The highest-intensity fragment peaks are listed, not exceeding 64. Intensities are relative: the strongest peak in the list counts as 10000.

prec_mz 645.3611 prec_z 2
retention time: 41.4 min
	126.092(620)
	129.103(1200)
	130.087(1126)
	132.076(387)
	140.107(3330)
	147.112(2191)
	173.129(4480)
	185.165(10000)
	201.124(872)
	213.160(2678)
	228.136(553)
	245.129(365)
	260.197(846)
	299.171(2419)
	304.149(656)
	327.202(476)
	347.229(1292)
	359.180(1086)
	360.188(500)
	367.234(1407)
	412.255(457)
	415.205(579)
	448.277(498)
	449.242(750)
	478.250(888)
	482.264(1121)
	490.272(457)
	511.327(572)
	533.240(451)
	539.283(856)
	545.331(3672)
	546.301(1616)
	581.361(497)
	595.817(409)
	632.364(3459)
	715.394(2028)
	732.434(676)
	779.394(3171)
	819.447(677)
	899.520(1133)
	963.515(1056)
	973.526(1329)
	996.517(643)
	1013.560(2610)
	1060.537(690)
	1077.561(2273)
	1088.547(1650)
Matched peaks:
y1 147.112
y2 260.197
y3 347.229
y4 448.277
y5 545.331
y6 632.364
y7 779.394
y8 963.515
y8++ 482.264
y9 1077.561
y9++ 539.283
y10++ 595.817
b2 213.160
b3 327.202
b4 511.327
y1-H2O 129.103
y1-NH3 130.087
y7-CH4SO 715.394
y8-CH4SO 899.520
y9-CH4SO 1013.560
y9-NH3 1060.537
a2 185.165
int(SL-CO) 173.129
int(SL) 201.124
int(IN) 228.136
int(NK[Propionyl]) 299.171
int(INK[Propionyl]) 412.255
int(NK[Propionyl]M[Oxidation]S) 533.240
Likeliest peptide: VINK[Propionyl]M[Oxidation]SPTSLK - high, 90%
Mods: propionylation on K4 and oxidation on M5; Molecular formula: C56H100N14O18S; Precursor error: +1.2 ppm; Explained intensity: 74%; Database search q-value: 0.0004; From protein: 3-hydroxyisobutyryl-CoA hydrolase, mitochondrial (Hibch, Q8QZS1); Protein positions: 297-307; Organism: Mus musculus; Order not fixed by the main ion series: none

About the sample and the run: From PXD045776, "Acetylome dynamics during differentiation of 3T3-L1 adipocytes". The sample was prepared from Mus musculus. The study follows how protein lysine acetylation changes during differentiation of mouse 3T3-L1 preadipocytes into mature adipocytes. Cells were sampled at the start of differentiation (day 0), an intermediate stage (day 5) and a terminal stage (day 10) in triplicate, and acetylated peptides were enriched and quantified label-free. Recorded for this sample: strain: 3T3-L1; material: differentiating adipocyte cells; extract: acetyl-lysine peptide immunoaffinity enrichment. Digestion: trypsin. The instrument used was Q Exactive HF.